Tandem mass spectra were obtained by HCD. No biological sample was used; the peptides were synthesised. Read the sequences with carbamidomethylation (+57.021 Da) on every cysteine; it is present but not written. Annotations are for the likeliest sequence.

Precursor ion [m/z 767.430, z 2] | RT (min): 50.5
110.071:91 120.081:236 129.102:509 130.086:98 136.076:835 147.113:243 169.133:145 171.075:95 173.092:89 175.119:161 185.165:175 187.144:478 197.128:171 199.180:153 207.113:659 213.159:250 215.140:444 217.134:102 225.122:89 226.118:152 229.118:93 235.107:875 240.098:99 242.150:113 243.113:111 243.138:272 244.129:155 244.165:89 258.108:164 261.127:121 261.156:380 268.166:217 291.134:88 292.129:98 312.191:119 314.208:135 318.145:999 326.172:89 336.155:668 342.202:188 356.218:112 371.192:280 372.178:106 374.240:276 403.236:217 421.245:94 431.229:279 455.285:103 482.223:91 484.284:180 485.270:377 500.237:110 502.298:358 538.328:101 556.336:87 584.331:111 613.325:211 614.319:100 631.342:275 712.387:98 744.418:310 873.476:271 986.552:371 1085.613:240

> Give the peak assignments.
147.113 y1+ +K, 261.156 y2+ +N, 374.240 y3+ +L, 502.298 y4+ +Q, 631.342 y5+ +E, 744.418 y6+ +L, 873.476 y7+ +E, 986.552 y8+ +L, 1085.613 y9+ +V, 235.107 b2+ +YA, 336.155 b3+ +T, 129.102 y1-H2O+, 130.086 y1-NH3+, 244.129 y2-NH3+, 484.284 y4-H2O+, 485.270 y4-NH3+, 613.325 y5-H2O+, 614.319 y5-NH3+, 318.145 b3-H2O+, 431.229 b4-H2O+, 207.113 a2+, 173.092 int AT, 185.165 int IV-CO, 187.144 int TI-CO, 197.128 int TI-H2O, 213.159 int IV, 215.140 int TI, 240.098 int EQ-H2O, 242.150 int QL, 258.108 int EQ, 314.208 int TIV, 342.202 int VLE, 356.218 int LEL, 371.192 int LEQ, 372.178 int ELE, 455.285 int IVLE, 500.237 int ELEQ, 136.076 imm Y

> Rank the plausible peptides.
#1 YATIVLELEQLNK (99%)

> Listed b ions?
b2 and b3.

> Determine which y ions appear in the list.
y1, y2, y3, y4, y5, y6, y7, y8 and y9.